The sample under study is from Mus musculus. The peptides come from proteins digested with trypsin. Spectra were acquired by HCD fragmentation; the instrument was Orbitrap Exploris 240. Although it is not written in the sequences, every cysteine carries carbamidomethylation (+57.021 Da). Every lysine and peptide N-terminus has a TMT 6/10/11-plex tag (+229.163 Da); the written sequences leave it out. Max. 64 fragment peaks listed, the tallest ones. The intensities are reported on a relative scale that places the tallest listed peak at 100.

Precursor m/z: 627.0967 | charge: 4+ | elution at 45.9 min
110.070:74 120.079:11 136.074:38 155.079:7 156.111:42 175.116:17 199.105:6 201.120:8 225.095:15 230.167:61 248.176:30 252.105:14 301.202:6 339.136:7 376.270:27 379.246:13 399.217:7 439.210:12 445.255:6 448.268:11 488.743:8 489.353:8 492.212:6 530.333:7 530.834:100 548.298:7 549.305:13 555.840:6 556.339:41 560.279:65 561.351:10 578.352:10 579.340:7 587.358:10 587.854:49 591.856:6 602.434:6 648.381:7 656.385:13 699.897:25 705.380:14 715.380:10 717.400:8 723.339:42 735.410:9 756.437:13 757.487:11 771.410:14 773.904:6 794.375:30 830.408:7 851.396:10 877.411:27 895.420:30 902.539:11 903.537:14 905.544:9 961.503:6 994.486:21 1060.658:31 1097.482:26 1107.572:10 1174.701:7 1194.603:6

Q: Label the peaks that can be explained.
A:
376.27  y1 +K
1060.66  y5
530.83  y5^2
1174.70  y6 +N
587.85  y6^2
656.39  y7^2 +H
699.90  y8^2 +S
756.44  y9^2 +I
301.20  b1 +A
445.26  b3 +SG
560.28  b4 +N(deam)
723.34  b5 +Y
794.38  b6 +A
895.42  b7 +T
994.49  b8 +V
1107.57  b9 +I
1194.60  b10 +S
579.34  y6-17^2
877.41  b7-18
201.12  internal TV
225.10  internal SH
252.11  internal HN
339.14  internal SHN
110.07  Imm-H
136.07  Imm-Y
230.17  tag ion

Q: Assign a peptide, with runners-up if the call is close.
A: ASGN(deam)YATVISHNPETKK (99%)

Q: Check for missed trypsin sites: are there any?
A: After K16; 1 in total.

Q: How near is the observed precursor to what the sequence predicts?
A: Error -10.6 ppm vs. calculated m/z 627.1034.

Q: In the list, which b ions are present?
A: b1, b3, b4, b5, b6, b7, b8, b9 and b10.